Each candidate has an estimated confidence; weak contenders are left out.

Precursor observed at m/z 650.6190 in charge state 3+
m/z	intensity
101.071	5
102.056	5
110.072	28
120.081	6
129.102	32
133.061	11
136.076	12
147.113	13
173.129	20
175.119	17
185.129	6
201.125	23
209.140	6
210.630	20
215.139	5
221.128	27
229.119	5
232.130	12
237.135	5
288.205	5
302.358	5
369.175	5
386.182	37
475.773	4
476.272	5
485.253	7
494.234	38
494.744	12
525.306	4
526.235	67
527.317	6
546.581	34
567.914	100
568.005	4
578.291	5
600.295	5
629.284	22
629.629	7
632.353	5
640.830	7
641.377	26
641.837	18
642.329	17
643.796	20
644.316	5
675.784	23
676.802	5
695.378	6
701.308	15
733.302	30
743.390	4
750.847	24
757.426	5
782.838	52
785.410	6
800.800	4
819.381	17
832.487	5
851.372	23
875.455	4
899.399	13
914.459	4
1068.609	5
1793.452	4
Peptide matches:
  TFHVDSPDEREEWM(+15.99)R, very likely
Mods: oxidation on M14
Elemental formula: C83H120N24O29S
Theoretical neutral mass: 1948.8374 Da
Precursor error: -1.1 ppm
Share of listed intensity explained: 54%
Bonds covered: 6 of 14
Protein's organism: Homo sapiens
Interpreted peaks:
y13³⁺ 567.914
y7²⁺ 526.235
y12²⁺ 782.838
y7-CH4SO²⁺ 494.234
b3 386.182
y11²⁺ 733.302
imm(H) 110.072
a2 221.128
y13²⁺ 851.372
y10²⁺ 675.784
precursor-CH4SO³⁺ 629.284
y10-CH4SO²⁺ 643.796
y1 175.119
y11-CH4SO²⁺ 701.308
b8 899.399
b4 485.253
imm(F) 120.081
imm(E) 102.056

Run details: Sample source (organism): Homo sapiens. Recorded for this sample: material: cultured breast cancer cells; fraction: 01. Protein digestion was performed with trypsin. Tandem mass spectra were obtained by HCD.